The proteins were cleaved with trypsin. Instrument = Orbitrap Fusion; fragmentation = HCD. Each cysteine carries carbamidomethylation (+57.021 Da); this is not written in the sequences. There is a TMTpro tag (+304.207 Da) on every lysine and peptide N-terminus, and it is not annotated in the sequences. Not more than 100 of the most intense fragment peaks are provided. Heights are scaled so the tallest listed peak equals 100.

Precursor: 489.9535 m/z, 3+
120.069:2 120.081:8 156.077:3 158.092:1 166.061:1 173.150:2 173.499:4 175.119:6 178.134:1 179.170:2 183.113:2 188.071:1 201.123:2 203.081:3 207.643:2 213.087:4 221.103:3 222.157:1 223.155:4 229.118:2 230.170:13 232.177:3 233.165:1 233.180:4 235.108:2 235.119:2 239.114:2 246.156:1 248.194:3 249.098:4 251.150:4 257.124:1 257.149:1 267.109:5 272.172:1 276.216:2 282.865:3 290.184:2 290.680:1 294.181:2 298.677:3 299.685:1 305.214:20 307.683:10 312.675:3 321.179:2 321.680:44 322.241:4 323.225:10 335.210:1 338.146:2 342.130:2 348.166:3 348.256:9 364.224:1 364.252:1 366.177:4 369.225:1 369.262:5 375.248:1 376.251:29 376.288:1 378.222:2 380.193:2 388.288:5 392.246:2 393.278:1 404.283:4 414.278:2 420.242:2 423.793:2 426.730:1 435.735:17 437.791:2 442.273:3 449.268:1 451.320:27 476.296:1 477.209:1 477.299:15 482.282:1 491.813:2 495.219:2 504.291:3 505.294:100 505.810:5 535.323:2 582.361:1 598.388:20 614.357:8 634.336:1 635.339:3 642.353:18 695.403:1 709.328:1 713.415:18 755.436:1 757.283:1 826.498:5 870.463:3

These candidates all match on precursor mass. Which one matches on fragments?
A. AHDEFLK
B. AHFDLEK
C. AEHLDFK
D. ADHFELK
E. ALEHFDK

C. Matches among the b and y ions: 2 for A, 3 for B, 13 for C, 2 for D and 5 for E.

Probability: 99%
Fragment ions: 451.32 = y(1) +K, 598.39 = y(2) +F, 713.42 = y(3) +D, 826.50 = y(4) +L, 482.28 = y(5)(2+) +H, 376.25 = b(1) +A, 505.29 = b(2) +E, 642.35 = b(3) +H, 321.68 = b(3)(2+), 755.44 = b(4) +L, 378.22 = b(4)(2+), 870.46 = b(5) +D, 435.74 = b(5)(2+), 695.40 = y(3)-18, 312.68 = b(3)-18(2+), 426.73 = b(5)-18(2+), 348.26 = a(1), 477.30 = a(2), 614.36 = a(3), 201.12 = internal LD-28, 223.16 = internal HL-28, 229.12 = internal LD, 239.11 = internal EH-28, 249.10 = internal EH-18, 251.15 = internal HL, 267.11 = internal EH, 366.18 = internal HLD, 380.19 = internal EHL, 495.22 = internal EHLD, 120.08 = Imm-F, 305.21 = whole tag